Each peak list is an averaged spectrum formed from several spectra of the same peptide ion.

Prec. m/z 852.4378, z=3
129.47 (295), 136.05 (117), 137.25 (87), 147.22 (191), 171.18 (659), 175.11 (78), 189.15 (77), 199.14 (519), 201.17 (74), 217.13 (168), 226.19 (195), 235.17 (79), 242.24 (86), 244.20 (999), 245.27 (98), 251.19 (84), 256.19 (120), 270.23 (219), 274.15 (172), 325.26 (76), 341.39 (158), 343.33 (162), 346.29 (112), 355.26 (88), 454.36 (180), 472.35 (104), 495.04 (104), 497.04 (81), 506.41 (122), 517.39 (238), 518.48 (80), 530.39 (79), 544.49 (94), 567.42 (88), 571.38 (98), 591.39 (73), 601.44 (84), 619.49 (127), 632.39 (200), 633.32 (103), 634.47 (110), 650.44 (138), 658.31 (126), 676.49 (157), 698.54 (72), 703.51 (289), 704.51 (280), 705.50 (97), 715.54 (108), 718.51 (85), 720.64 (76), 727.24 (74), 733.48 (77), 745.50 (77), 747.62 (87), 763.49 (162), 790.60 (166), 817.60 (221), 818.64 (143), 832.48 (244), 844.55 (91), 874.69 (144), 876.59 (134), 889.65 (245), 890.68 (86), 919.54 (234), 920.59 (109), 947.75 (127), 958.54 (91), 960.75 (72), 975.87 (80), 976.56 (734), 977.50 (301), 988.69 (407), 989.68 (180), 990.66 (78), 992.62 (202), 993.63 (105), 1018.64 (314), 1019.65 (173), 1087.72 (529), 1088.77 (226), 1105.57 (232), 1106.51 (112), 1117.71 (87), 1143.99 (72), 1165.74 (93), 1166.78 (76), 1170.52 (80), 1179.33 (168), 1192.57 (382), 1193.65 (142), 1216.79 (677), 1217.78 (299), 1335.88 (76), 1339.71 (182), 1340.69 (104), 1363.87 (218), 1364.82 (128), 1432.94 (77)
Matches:
1. VVAAILHLGNVEFSEGSEADSSVPK, 99%
Modified residues: none | Chemical formula: C112H179N29O39 | Theoretical neutral mass: 2554.2915 Da | Matched intensity: 65%
Fragment ions:
* 147.22 = y1
* 171.18 = a2
* 199.14 = b2
* 226.19 = y2-H2O
* 242.24 = a3
* 244.20 = y2
* 270.23 = b3
* 325.26 = y3-H2O
* 341.39 = b4
* 343.33 = y3
* 454.36 = b5
* 495.04 = b10++
* 517.39 = y5
* 518.48 = y5 isotope
* 567.42 = b6
* 632.39 = y6
* 633.32 = y6 isotope
* 676.49 = a7
* 703.51 = y7
* 790.60 = b15++
* 817.60 = b8
* 818.64 = b8 isotope
* 832.48 = y8
* 874.69 = b9
* 919.54 = y9
* 920.59 = y9 isotope
* 958.54 = y10-H2O
* 960.75 = a10
* 976.56 = y10
* 977.50 = y10 isotope
* 988.69 = b10
* 989.68 = b10 isotope
* 1087.72 = b11
* 1088.77 = b11 isotope
* 1105.57 = y11
* 1106.51 = y11 isotope
* 1143.99 = y22++
* 1179.33 = y23++
* 1192.57 = y12
* 1193.65 = y12 isotope
* 1216.79 = b12
* 1217.78 = b12 isotope
* 1335.88 = a13
* 1339.71 = y13
* 1340.69 = y13 isotope
* 1363.87 = b13
* 1364.82 = b13 isotope
* 1432.94 = b14-H2O

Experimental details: Organism of origin: Zea mays. Fragmentation type: HCD. Fragment tolerance: 0.5 m/z.